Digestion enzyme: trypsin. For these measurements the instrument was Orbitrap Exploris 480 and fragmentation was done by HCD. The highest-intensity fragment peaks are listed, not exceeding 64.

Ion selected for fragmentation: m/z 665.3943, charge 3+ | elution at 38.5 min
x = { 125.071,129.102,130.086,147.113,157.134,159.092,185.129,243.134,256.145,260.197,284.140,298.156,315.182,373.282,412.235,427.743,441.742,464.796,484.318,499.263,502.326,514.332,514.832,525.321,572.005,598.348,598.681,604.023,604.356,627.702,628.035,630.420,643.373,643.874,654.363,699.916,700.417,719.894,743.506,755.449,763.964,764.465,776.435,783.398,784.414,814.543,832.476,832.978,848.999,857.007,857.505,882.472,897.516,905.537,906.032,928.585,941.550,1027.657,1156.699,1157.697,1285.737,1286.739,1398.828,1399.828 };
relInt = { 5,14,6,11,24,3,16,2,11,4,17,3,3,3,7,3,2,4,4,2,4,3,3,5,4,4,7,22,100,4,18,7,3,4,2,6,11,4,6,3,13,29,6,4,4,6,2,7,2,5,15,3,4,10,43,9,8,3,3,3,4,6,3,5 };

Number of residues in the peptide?
The peptide is 17 residues long.

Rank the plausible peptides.
IAPWKIEEVNALKELLK (0.99)

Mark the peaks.
129.10 -> y1-H2O, 130.09 -> y1-NH3, 147.11 -> y1, 157.13 -> a2, 159.09 -> W immonium, 185.13 -> b2, 260.20 -> y2, 373.28 -> y3, 412.24 -> internal PWK, 464.80 -> y8++, 484.32 -> y4-H2O, 502.33 -> y4, 514.33 -> y9++, 514.83 -> y9++ iso1, 525.32 -> internal PWKI, 604.02 -> y15+++, 627.70 -> y16+++, 630.42 -> y5, 643.37 -> y11++, 643.87 -> y11++ iso1, 654.36 -> internal PWKIE, 699.92 -> y12++, 743.51 -> y6, 755.45 -> y13-NH3++, 763.96 -> y13++, 814.54 -> y7, 857.01 -> y14++, 905.54 -> y15++, 928.59 -> y8, 1027.66 -> y9, 1156.70 -> y10, 1157.70 -> y10 iso1, 1285.74 -> y11, 1286.74 -> y11 iso1, 1398.83 -> y12, 1399.83 -> y12 iso1